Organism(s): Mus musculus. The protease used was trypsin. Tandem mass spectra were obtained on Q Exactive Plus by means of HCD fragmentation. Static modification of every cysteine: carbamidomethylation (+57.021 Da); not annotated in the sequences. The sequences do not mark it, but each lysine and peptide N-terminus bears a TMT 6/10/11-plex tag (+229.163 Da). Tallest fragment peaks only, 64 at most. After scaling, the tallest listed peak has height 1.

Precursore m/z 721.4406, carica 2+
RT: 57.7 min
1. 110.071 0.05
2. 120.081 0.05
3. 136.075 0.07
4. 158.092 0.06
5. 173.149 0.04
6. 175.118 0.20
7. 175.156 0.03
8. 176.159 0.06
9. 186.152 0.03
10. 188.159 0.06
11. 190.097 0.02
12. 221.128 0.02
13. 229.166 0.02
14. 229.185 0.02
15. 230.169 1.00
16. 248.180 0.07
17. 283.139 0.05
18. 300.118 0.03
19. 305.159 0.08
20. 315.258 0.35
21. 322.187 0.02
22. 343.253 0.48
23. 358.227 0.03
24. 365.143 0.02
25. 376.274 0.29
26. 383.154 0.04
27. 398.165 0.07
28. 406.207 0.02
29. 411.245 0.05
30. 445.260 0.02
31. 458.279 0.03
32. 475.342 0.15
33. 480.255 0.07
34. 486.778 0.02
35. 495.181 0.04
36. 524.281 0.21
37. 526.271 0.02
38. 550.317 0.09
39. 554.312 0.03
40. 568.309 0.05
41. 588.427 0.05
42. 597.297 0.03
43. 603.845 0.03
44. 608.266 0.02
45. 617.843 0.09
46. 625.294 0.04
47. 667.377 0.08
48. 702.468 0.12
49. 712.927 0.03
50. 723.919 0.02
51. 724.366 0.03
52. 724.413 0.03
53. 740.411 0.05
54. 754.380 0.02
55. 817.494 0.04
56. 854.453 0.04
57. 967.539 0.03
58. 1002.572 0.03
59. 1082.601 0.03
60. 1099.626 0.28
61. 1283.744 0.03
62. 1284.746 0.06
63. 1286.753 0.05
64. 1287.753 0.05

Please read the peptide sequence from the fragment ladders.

The precursor m/z of 721.4406 at charge 2+ translates to a neutral mass of 1440.867 Da.

y ions, from the C-terminus, starting at water plus a proton (19.018):
y1 376.274: +357.256 = K(+229.16)
y2 475.342: +99.068 = V
y3 588.427: +113.085 = L/I
y4 702.468: +114.041 = N
y5 817.494: +115.026 = D
y7 1002.572: +185.078 = maybe A + N, or G + Q; order not shown
y8 1099.626: +97.054 = P
Step from the last y ion to MH+: 342.25 = L/I with the terminal +229.16

b-ion series, N-terminus onward, starting at 1.007 (a proton):
b1 343.253: +342.246 = L/I with the terminal +229.16
b? 740.411: +397.158 = unidentified residues
b? 854.453: +114.042 = N
b? 967.539: +113.086 = L/I
How far from the last b ion to MH+ minus water? 456.32 = maybe K(+229.16) + V; order not shown

So far the sequence reads LP<185.078>DNLVK, with masses in place of the unread parts. Any L could be I.

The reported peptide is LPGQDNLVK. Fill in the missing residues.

Gap 185.078 -> GQ (185.080)
Total: 1440.871 Da calculated, 1440.867 Da from the precursor.

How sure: 99%
Peaks accounted for: 376.274 y1 | 475.342 y2 | 588.427 y3 | 702.468 y4 | 817.494 y5 | 1002.572 y7 | 1099.626 y8 | 550.317 y8++ | 343.253 b1 | 740.411 b5 | 854.453 b6 | 967.539 b7 | 1082.601 y8-NH3 | 315.258 a1 | 712.927 parent-NH3++ | 283.139 internal PGQ | 398.165 internal PGQD | 625.294 internal PGQDNL | 230.169 tag ion